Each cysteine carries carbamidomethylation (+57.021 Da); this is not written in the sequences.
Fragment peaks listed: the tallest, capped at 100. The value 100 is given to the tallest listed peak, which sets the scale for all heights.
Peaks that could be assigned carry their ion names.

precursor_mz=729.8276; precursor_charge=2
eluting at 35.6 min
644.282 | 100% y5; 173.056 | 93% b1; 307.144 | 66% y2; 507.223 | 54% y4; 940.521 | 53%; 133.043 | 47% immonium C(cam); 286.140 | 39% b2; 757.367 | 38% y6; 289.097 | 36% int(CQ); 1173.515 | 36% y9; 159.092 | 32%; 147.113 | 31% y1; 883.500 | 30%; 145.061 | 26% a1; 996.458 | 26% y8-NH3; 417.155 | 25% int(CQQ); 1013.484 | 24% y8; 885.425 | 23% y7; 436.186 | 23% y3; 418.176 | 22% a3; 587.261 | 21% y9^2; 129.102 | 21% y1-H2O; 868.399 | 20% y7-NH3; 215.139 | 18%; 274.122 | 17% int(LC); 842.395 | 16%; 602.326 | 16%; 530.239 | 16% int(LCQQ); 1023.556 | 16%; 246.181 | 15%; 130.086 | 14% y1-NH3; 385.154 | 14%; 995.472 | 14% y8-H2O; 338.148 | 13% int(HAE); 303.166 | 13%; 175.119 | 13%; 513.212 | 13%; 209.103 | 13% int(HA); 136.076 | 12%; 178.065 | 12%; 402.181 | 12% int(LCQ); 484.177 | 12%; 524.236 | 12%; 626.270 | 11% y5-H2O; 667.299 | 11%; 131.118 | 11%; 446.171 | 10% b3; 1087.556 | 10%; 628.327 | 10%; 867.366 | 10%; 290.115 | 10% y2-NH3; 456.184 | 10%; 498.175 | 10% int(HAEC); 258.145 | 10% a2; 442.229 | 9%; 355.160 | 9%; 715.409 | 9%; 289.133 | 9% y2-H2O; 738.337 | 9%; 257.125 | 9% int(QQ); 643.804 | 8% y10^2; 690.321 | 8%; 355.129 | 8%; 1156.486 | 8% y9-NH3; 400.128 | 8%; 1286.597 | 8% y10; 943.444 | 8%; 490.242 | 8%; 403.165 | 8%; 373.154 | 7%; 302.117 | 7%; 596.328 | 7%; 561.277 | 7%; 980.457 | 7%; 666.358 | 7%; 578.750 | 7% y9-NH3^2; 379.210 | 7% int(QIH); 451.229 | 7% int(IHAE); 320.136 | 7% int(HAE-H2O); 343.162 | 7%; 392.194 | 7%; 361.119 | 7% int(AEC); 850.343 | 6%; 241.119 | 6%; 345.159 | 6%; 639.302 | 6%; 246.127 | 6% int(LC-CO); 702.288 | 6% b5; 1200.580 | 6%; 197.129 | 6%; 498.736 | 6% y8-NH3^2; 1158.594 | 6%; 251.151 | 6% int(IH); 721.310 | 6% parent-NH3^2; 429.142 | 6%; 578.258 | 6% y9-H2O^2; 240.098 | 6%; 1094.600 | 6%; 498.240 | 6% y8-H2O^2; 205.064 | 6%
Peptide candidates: {"(carb)-ELCQQIHAECK": "firm"}
Molecular formula: C58H95N19O21S2 | Error: +1.0 ppm | Matched intensity: 65% | Protein's organism: Homo sapiens | Precursor neutral mass: 1457.641 Da | Order taken from the database: none

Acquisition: The analysed material came from Homo sapiens. Conditions of this sample: clinical group: histologically normal; time: adult; material: CD4+ T cells; extract: basic reversed-phase peptide fractionation; method: basic reversed-phase fractionation, LTQ Orbitrap Elite; fraction: 12. Digestion was done with trypsin. Which fragmentation method? HCD.